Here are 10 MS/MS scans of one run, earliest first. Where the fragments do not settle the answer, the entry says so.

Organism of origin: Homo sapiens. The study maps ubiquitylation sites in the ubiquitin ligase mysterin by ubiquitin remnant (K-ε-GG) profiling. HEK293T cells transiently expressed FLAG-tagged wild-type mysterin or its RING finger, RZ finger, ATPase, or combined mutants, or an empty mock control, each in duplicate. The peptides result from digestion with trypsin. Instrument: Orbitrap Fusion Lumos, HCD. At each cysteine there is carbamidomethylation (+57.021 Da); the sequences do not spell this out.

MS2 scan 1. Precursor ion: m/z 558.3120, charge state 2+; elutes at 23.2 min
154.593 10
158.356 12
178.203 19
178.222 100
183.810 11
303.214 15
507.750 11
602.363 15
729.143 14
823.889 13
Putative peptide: EAAK[GG]ALDKR
Confidence: 90%
Elemental formula: C46H82N16O16
Explained intensity: 14%
Bond coverage: 2 of 8
Observed mass: 1114.609 Da
Marked peaks:
154.593 10 none
158.356 12 none
178.203 19 none
178.222 100 none
183.810 11 none
303.214 15 y2+
507.750 11 none
602.363 15 y5+
729.143 14 none
823.889 13 none

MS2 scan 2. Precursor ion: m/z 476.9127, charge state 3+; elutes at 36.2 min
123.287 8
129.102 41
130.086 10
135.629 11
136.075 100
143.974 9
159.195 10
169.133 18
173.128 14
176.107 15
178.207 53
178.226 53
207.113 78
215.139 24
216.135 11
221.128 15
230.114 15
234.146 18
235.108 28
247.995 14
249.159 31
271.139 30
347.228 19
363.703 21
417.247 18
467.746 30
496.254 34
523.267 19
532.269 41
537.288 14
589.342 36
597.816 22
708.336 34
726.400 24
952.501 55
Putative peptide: AYLEPEHTK[GG]AR
Confidence: 90%
Elemental formula: C62H97N19O20
Explained intensity: 45%
Bond coverage: 4 of 10
Observed mass: 1427.716 Da
Marked peaks:
123.287 8 none
129.102 41 none
130.086 10 none
135.629 11 none
136.075 100 Imm-Y
143.974 9 none
159.195 10 none
169.133 18 none
173.128 14 none
176.107 15 none
178.207 53 none
178.226 53 none
207.113 78 a2+
215.139 24 none
216.135 11 none
221.128 15 none
230.114 15 none
234.146 18 none
235.108 28 b2+
247.995 14 none
249.159 31 none
271.139 30 none
347.228 19 none
363.703 21 y5++
417.247 18 none
467.746 30 y7-H2O++
496.254 34 none
523.267 19 none
532.269 41 y8-H2O++
537.288 14 none
589.342 36 y4+
597.816 22 y9++
708.336 34 none
726.400 24 y5+
952.501 55 y7+

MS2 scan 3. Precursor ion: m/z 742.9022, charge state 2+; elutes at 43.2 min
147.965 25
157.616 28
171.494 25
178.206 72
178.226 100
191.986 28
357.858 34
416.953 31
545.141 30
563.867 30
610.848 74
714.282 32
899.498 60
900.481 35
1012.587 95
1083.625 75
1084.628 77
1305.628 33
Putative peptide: TYHALSNLPK[GG]AR
Confidence: 90%
Elemental formula: C65H105N21O19
Explained intensity: 43%
Bond coverage: 4 of 11
Observed mass: 1483.790 Da
Marked peaks:
147.965 25 none
157.616 28 none
171.494 25 none
178.206 72 none
178.226 100 none
191.986 28 none
357.858 34 none
416.953 31 none
545.141 30 none
563.867 30 none
610.848 74 y10++
714.282 32 none
899.498 60 y7+
900.481 35 none
1012.587 95 y8+
1083.625 75 y9+
1084.628 77 y9+ 13C
1305.628 33 none

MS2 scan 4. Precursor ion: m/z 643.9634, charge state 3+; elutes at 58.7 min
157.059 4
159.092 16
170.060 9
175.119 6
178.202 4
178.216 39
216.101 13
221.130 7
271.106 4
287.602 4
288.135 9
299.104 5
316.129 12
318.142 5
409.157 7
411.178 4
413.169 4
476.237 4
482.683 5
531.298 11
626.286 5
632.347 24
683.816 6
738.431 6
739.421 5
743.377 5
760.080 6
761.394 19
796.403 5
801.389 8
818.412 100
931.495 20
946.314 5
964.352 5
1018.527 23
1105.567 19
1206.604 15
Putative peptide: WETFCTSSLGETNK[GG]R
Confidence: 99%
Elemental formula: C81H124N24O29S
Explained intensity: 67%
Bond coverage: 11 of 14
Observed mass: 1928.868 Da
Marked peaks:
157.059 4 none
159.092 16 Imm-W
170.060 9 none
175.119 6 y1+
178.202 4 none
178.216 39 none
216.101 13 none
221.130 7 none
271.106 4 none
287.602 4 none
288.135 9 a2+
299.104 5 none
316.129 12 b2+
318.142 5 none
409.157 7 internal TFC
411.178 4 none
413.169 4 none
476.237 4 none
482.683 5 none
531.298 11 y3+
626.286 5 none
632.347 24 y4+
683.816 6 y11++
738.431 6 none
739.421 5 none
743.377 5 y5-H2O+
760.080 6 none
761.394 19 y5+
796.403 5 none
801.389 8 y6-NH3+
818.412 100 y6+
931.495 20 y7+
946.314 5 none
964.352 5 none
1018.527 23 y8+
1105.567 19 y9+
1206.604 15 y10+

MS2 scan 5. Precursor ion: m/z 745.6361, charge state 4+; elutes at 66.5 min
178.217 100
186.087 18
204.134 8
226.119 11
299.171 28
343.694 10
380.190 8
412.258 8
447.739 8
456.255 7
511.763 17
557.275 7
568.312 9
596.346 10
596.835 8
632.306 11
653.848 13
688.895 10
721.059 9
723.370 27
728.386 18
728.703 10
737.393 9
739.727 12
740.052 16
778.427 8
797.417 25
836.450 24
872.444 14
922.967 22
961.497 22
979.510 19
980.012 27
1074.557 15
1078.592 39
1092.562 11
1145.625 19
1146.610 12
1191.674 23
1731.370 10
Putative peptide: TPVK[GG]EQPQLTSTCHIAISNSENLLGK
Confidence: 90%
Elemental formula: C126H211N37O44S
Explained intensity: 33%
Bond coverage: 8 of 25
Observed mass: 2978.515 Da
Marked peaks:
178.217 100 none
186.087 18 none
204.134 8 y2+
226.119 11 none
299.171 28 none
343.694 10 none
380.190 8 none
412.258 8 none
447.739 8 b7++
456.255 7 none
511.763 17 b8++
557.275 7 none
568.312 9 b9++
596.346 10 none
596.835 8 none
632.306 11 none
653.848 13 b11-NH3++
688.895 10 none
721.059 9 none
723.370 27 none
728.386 18 y20+++
728.703 10 none
737.393 9 none
739.727 12 none
740.052 16 none
778.427 8 none
797.417 25 b6+
836.450 24 none
872.444 14 y16++
922.967 22 y17++
961.497 22 y9+
979.510 19 y18++
980.012 27 y18++ 13C
1074.557 15 none
1078.592 39 none
1092.562 11 none
1145.625 19 y11+
1146.610 12 none
1191.674 23 none
1731.370 10 none

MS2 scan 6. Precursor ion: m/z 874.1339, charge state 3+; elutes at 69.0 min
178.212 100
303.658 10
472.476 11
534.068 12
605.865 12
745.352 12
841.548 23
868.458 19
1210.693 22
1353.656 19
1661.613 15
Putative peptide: IANCIVHSTDK[GG]GPNSALVQQLIK
Confidence: 60%
Observed mass: 2619.380 Da
Marked peaks:
178.212 100 none
303.658 10 none
472.476 11 none
534.068 12 none
605.865 12 y11++
745.352 12 b13-H2O++
841.548 23 y7+
868.458 19 prec-NH3+++
1210.693 22 y11+
1353.656 19 b11+
1661.613 15 none

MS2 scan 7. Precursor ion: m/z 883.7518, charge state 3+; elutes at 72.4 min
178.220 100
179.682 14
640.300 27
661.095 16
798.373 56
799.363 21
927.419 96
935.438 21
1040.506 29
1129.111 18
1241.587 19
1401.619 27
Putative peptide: AIEK[GG]YSESLLCSNLESATYSNR
Confidence: 90%
Elemental formula: C111H177N31O42S
Explained intensity: 62%
Bond coverage: 7 of 21
Observed mass: 2648.234 Da
Marked peaks:
178.220 100 none
179.682 14 none
640.300 27 y5+
661.095 16 none
798.373 56 y7+
799.363 21 none
927.419 96 y8+
935.438 21 b7+
1040.506 29 y9+
1129.111 18 none
1241.587 19 y11+
1401.619 27 y12+

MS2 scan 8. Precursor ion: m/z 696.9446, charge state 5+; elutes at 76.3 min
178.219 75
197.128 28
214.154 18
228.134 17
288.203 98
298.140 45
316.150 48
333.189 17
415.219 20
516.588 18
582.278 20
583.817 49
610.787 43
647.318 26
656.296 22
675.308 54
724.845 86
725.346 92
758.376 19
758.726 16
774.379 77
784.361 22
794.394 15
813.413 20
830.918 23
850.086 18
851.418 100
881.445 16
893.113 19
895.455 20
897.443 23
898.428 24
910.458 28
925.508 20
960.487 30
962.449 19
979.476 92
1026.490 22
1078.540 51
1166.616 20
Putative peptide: QLSSEELEQFQK[GG]TGTIVVEGHELHDEDIR
Confidence: 90%
Elemental formula: C148H234N42O55
Explained intensity: 52%
Bond coverage: 12 of 28
Observed mass: 3479.687 Da
Marked peaks:
178.219 75 none
197.128 28 none
214.154 18 a2+
228.134 17 none
288.203 98 y2+
298.140 45 none
316.150 48 none
333.189 17 none
415.219 20 none
516.588 18 y13+++
582.278 20 y9++
583.817 49 none
610.787 43 y10++
647.318 26 none
656.296 22 b6-H2O+
675.308 54 y11++
724.845 86 y12++
725.346 92 y12++ 13C
758.376 19 none
758.726 16 none
774.379 77 y13++
784.361 22 y6+
794.394 15 none
813.413 20 none
830.918 23 y14++
850.086 18 none
851.418 100 b14-H2O++
881.445 16 y15++
893.113 19 none
895.455 20 none
897.443 23 y7+
898.428 24 none
910.458 28 none
925.508 20 none
960.487 30 y17++
962.449 19 none
979.476 92 none
1026.490 22 y8+
1078.540 51 none
1166.616 20 none

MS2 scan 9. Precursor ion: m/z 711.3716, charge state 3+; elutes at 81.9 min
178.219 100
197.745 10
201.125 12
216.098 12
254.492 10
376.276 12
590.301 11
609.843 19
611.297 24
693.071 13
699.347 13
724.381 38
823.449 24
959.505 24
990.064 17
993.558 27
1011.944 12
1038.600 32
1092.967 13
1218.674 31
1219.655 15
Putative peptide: NTPEK[GG]VMPQGLVISFAMR
Confidence: 90%
Elemental formula: C93H154N26O27S2
Explained intensity: 40%
Bond coverage: 6 of 17
Observed mass: 2131.093 Da
Marked peaks:
178.219 100 none
197.745 10 none
201.125 12 none
216.098 12 b2+
254.492 10 none
376.276 12 none
590.301 11 none
609.843 19 y11++
611.297 24 y5+
693.071 13 none
699.347 13 internal PEK[GG]VM
724.381 38 y6+
823.449 24 y7+
959.505 24 none
990.064 17 none
993.558 27 y9+
1011.944 12 none
1038.600 32 none
1092.967 13 none
1218.674 31 y11+
1219.655 15 none

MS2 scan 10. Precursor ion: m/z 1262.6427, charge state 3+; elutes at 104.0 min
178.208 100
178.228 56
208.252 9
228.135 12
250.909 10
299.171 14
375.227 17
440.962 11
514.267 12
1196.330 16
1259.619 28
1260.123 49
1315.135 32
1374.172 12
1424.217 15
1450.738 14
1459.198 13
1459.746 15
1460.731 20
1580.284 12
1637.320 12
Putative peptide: LNATNIELATVQPGQNFHMFTK[GG]EELEEVIKDI
Confidence: 50%
Runners-up: LNATNIELATVQPGQNFHMFTKEELEEVIK[GG]DI (10%)
These differ only in where the modification sits.
Observed mass: 3784.906 Da
Marked peaks under the best match:
178.208 100 none
178.228 56 none
208.252 9 none
228.135 12 b2+
250.909 10 none
299.171 14 b3+
375.227 17 y3+
440.962 11 none
514.267 12 b5+
1196.330 16 none
1259.619 28 y20++
1260.123 49 y20++ 13C
1315.135 32 y21-NH3++
1374.172 12 none
1424.217 15 none
1450.738 14 y24-NH3++
1459.198 13 y24++
1459.746 15 none
1460.731 20 none
1580.284 12 y26++
1637.320 12 none